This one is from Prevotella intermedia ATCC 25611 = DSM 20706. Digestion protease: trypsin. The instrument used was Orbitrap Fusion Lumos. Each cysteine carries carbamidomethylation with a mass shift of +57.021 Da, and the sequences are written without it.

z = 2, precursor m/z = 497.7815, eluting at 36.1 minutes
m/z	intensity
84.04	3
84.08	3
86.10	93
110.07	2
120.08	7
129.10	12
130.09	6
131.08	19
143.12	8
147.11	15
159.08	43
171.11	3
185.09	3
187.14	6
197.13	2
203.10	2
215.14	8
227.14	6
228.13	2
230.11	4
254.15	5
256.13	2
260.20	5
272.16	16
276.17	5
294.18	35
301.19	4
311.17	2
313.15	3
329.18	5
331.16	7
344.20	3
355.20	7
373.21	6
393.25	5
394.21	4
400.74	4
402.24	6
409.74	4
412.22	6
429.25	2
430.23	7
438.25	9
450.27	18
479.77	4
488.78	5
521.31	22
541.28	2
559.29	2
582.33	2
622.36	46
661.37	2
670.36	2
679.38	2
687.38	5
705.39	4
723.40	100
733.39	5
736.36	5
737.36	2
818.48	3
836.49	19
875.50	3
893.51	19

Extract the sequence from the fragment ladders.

A neutral mass of 993.548 Da follows from the precursor at m/z 497.7815 with charge 2+.

y series, C-terminal end first, starting from the mass of water plus a proton (19.018):
y1 147.11: +128.09 = K
y2 294.18: +147.07 = F
y3 393.25: +99.07 = V
y4 450.27: +57.02 = G
y5 521.31: +71.04 = A
y6 622.36: +101.05 = T
y7 723.40: +101.04 = T
y8 836.49: +113.09 = L/I
y9 893.51: +57.02 = G
Gap from the last y ion to MH+: 101.05 = T

b series read N-terminus first; origin at a proton (1.007):
b2 159.08: +158.07 = perhaps A + S, or G + T (order unknown)
b3 272.16: +113.08 = L/I
b4 373.21: +101.05 = T

The matched peptide reads TGLTTAGVFK and has a calculated mass of 993.549 Da. The ladders do not distinguish L from I.

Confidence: high
Assigned peaks: 84.08: imm. K-NH3; 86.10: imm. L/I; 120.08: imm. F; 129.10: y1-H2O; 130.09: y1-NH3; 131.08: a2; 143.12: GL-CO internal; 147.11: y1; 159.08: b2; 171.11: GL internal; 185.09: TT-H2O internal; 187.14: LT-CO internal; 197.13: LT-H2O internal; 203.10: TT internal; 215.14: LT internal; 228.13: AGV internal; 230.11: TAG internal; 254.15: b3-H2O; 272.16: b3; 276.17: y2-H2O; 294.18: y2; 329.18: TAGV internal; 331.16: TTAG internal; 355.20: b4-H2O; 373.21: b4; 393.25: y3; 409.74: y8-H2O++; 438.25: y9-H2O++; 450.27: y4; 488.78: parent-H2O++; 521.31: y5; 622.36: y6; 705.39: y7-H2O; 723.40: y7; 818.48: y8-H2O; 836.49: y8; 875.50: y9-H2O; 893.51: y9